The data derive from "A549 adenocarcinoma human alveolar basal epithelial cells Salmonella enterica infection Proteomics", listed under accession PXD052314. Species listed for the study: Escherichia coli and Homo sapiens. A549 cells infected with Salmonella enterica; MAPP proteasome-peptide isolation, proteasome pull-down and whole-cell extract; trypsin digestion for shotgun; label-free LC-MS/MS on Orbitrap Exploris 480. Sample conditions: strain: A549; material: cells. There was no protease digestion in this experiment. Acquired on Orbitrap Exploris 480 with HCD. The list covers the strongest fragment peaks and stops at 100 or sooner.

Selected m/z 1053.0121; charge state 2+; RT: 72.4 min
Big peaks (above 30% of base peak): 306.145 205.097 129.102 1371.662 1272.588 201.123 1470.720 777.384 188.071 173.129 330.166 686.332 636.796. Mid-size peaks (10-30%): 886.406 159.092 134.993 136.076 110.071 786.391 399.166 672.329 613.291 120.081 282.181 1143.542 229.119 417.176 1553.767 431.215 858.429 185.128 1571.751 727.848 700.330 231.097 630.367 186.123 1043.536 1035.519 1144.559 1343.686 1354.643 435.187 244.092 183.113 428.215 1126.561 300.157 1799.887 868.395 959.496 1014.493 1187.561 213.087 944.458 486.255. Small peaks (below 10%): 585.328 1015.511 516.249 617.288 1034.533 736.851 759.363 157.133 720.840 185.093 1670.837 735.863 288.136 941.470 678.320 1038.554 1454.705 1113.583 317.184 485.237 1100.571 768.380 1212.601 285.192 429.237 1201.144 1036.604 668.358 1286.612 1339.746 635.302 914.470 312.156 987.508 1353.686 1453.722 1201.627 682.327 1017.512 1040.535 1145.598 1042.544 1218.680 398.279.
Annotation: [(205.097, "y1"), (306.145, "y2"), (435.187, "y3"), (635.302, "y5"), (185.128, "b2"), (300.157, "b3"), (428.215, "b4"), (485.237, "b5"), (613.291, "b6"), (700.330, "b7"), (886.406, "b8"), (1014.493, "b9"), (1143.542, "b10"), (1272.588, "b11"), (636.796, "b11²⁺"), (1371.662, "b12"), (686.332, "b12²⁺"), (1470.720, "b13"), (735.863, "b13²⁺"), (1571.751, "b14"), (786.391, "b14²⁺"), (1670.837, "b15"), (1799.887, "b16"), (288.136, "y2-H2O"), (417.176, "y3-H2O"), (516.249, "y4-H2O"), (617.288, "y5-H2O"), (944.458, "y8-H2O"), (1201.627, "y10-H2O"), (868.395, "b8-H2O"), (1354.643, "b12-NH3"), (1553.767, "b14-H2O"), (777.384, "b14-H2O²⁺"), (157.133, "a2"), (672.329, "a7"), (173.129, "VT-CO internal"), (183.113, "VT-H2O internal"), (201.123, "VT internal"), (213.087, "ET-H2O internal"), (229.119, "EV internal"), (231.097, "ET internal"), (244.092, "DQ internal"), (312.156, "TVE-H2O internal"), (330.166, "TVE internal"), (429.237, "EVVT internal"), (431.215, "TVET internal"), (486.255, "KEEV internal"), (159.092, "imm W")]
Best candidate: LADQGQSWKEEVVTVETW
Conf.: very high, 99%
PTMs: none
Monoisotopic mass: 2104.0113 Da
Error: -0.8 ppm
Explained intensity: 62%
Cleavages seen: 16 of 17
From protein: Glutathione S-transferase P (GSTP1, P09211)
Order not fixed by the main ion series: L1-A2